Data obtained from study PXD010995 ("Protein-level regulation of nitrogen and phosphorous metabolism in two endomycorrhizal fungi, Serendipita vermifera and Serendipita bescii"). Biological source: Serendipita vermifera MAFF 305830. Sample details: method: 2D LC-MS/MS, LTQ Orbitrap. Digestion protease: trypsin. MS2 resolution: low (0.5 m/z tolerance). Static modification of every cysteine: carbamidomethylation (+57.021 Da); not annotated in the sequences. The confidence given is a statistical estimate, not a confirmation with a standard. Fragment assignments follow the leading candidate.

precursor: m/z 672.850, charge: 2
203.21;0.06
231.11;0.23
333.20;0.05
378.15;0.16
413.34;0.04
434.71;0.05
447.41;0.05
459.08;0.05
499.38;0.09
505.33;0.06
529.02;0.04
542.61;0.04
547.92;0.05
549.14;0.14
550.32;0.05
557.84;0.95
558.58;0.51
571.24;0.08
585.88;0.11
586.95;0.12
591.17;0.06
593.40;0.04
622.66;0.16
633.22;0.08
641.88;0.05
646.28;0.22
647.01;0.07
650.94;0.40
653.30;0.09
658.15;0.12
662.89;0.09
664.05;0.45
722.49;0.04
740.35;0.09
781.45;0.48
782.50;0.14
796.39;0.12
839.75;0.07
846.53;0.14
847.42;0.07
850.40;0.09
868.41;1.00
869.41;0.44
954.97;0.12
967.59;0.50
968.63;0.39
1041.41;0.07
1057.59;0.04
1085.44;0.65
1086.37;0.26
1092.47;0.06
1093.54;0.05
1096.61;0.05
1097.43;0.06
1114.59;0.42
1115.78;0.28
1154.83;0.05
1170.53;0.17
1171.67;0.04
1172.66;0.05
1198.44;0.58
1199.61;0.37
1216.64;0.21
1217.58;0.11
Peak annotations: none
Peptide call: no confident match